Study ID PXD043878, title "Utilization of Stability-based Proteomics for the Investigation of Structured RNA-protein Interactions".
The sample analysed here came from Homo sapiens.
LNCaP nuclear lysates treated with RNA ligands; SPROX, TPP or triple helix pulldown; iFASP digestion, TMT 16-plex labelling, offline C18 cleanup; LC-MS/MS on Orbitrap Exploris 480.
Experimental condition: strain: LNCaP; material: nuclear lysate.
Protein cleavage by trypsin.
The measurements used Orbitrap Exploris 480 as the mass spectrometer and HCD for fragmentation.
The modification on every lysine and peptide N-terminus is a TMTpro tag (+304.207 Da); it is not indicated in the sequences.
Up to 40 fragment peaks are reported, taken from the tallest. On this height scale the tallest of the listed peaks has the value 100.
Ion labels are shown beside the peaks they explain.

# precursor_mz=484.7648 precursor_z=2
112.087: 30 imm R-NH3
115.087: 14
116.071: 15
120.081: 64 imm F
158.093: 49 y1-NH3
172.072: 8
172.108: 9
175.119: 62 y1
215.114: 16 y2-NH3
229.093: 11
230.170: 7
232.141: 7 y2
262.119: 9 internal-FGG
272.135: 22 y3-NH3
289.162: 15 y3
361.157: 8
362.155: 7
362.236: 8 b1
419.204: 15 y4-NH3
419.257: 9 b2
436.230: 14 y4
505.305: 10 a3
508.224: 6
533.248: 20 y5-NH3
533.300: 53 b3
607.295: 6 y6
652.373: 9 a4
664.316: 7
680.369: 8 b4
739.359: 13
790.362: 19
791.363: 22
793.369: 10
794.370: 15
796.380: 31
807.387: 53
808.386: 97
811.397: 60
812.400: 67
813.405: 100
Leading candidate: GGNFGGR (99%)
Molecular formula: C35[13C]7H66N12[15N]2O12; Calculated mass: 967.5160 Da; Precursor mass error: -1.0 ppm; Intensity explained: 42%; Order not fixed by the main ion series: none